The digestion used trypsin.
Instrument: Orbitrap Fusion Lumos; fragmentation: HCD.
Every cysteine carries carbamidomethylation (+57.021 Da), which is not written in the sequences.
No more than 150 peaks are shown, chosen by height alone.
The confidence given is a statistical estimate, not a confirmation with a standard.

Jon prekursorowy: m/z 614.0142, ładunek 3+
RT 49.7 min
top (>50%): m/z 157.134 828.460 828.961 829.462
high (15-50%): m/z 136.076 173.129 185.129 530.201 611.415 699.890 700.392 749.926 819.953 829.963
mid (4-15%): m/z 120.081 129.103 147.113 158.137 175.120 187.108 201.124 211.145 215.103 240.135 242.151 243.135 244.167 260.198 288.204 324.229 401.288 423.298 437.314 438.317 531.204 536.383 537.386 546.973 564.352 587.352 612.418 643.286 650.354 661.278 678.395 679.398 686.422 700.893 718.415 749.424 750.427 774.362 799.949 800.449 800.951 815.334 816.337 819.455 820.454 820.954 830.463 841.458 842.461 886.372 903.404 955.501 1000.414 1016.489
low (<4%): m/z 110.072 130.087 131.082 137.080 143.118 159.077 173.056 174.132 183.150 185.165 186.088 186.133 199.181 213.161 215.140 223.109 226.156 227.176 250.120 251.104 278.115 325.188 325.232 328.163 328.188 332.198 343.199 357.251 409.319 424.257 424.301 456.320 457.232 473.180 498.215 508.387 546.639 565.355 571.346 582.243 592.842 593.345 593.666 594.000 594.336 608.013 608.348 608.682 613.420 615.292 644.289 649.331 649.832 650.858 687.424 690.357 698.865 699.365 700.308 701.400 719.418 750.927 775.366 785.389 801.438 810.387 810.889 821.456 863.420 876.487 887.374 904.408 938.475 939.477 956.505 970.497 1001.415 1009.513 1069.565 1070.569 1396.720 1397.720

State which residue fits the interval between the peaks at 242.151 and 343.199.
Measured gap 101.048 versus residue mass 101.048: a match to threonine (T).

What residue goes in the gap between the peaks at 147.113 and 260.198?
It works out to 113.085, which fits leucine or isoleucine (L/I) (residue mass 113.084).

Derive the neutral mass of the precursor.
The calculation (m/z − 1.00728) × 3 returns 1839.021 Da.

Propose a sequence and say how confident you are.
AIGTVVDRDNLVNNVLK
ID confidence: almost certain, 99%

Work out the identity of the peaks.
- y_1-H2O, 129.103
- y_1-NH3, 130.087
- internal-GT-CO, 131.082
- y_1, 147.113
- a_2, 157.134
- a_2 iso1, 158.137
- internal-GT, 159.077
- internal-TV-CO, 173.129
- internal-TV-CO iso1, 174.132
- b_2, 185.129
- internal-LV-CO, 185.165
- b_2 iso1, 186.133
- internal-VD-CO, 187.108
- internal-TV, 201.124
- internal-LV, 213.161
- internal-VD, 215.103
- b_3, 242.151
- y_2, 260.198
- b_4-H2O, 325.188
- internal-VNN, 328.163
- b_4, 343.199
- b_5-H2O, 424.257
- y_5, 587.352
- y_10^2, 592.842
- y_10^2 iso1, 593.345
- precursor-H2O^3, 608.013
- precursor-H2O^3 iso1, 608.348
- precursor-H2O^3 iso2, 608.682
- y_11^2, 650.354
- y_11^2 iso1, 650.858
- y_6, 686.422
- y_6 iso1, 687.424
- y_12^2, 699.890
- y_12^2 iso1, 700.392
- y_12^2 iso2, 700.893
- y_12^2 iso3, 701.400
- y_13^2, 749.424
- y_13^2 iso1, 749.926
- y_13^2 iso2, 750.427
- y_13^2 iso3, 750.927
- y_14^2, 799.949
- y_14^2 iso1, 800.449
- y_14^2 iso2, 800.951
- y_15-H2O^2, 819.455
- y_15-NH3^2, 819.953
- y_15-NH3^2 iso1, 820.454
- y_15-NH3^2 iso2, 820.954
- y_15-NH3^2 iso3, 821.456
- y_15^2, 828.460
- y_15^2 iso1, 828.961
- y_15^2 iso2, 829.462
- y_15^2 iso3, 829.963
- y_16-NH3^2, 876.487
Probably mixed in: HGDYGLGDANYNYILR, charge 3, m/z 614.29; its peaks: y_1 175.120, y_2 288.204, y_3 401.288, b_4 473.180, b_5 530.201, y_4 564.352, b_6 643.286, y_5 678.395, b_7 700.308, b_8 815.334, y_6 841.458, b_9 886.372, y_7 955.501, b_10 1000.414